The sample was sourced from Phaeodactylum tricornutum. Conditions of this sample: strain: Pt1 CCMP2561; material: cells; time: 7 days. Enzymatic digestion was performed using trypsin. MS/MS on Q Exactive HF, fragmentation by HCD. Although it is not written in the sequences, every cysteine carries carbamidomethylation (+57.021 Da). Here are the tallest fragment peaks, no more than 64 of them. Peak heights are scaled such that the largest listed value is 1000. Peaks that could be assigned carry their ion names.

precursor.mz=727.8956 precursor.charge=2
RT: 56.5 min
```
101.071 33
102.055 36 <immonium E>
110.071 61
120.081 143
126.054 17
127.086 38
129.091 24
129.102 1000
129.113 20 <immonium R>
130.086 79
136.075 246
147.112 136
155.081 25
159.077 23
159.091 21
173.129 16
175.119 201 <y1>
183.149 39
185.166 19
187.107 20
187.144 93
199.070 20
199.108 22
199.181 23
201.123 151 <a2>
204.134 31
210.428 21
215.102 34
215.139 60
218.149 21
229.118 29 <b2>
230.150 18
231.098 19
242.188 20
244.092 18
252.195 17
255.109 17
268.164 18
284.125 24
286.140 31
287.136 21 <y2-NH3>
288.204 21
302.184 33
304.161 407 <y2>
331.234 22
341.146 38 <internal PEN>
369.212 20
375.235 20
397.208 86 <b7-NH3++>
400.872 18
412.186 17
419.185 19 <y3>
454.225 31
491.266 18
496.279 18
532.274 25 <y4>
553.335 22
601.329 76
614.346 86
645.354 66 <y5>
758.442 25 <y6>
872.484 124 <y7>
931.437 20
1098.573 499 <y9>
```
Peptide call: DLKPENILIDER 99%
Calculated mass: 1453.7777 Da | Mass error: -0.7 ppm | Bond coverage: 9 of 11 | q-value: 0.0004 | Organism: Phaeodactylum tricornutum | Stretches of unproven order: D1-L2, P4-E5